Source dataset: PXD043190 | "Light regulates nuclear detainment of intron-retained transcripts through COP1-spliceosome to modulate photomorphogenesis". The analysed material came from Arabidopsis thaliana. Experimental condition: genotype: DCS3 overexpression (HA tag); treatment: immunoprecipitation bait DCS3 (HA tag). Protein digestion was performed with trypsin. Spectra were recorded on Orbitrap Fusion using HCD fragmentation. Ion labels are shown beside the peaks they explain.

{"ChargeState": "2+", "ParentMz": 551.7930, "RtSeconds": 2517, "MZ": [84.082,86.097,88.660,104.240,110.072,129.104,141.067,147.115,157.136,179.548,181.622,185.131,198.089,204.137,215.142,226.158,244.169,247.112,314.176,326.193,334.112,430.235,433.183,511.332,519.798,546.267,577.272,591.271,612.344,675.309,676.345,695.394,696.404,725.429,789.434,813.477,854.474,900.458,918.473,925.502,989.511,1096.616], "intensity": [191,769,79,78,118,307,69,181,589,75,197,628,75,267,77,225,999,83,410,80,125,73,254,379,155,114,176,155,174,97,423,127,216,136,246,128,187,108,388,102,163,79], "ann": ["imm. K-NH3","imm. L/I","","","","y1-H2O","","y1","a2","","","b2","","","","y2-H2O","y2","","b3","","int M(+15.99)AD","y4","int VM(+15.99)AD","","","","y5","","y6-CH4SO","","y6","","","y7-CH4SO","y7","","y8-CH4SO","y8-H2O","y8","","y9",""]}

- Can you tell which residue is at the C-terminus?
  Lysine [K].

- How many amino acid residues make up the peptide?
  10 amino acid residues.

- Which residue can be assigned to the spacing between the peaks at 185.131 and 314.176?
  The residue mass of glutamate (E) is 129.043, which matches the gap of 129.045.

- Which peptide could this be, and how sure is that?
  LAEIVM(+15.99)ADPK [confident]

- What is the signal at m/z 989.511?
  The ion observed at m/z 989.511 is y9. It represents the last 9 residues (AEIVMADPK), charge 1+.

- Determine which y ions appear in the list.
  y1, y2, y4, y5, y6, y7, y8 and y9.

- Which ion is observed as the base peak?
  The peak at m/z 244.169 is the ion y2, which here means the last 2 residues (PK), charge 1+.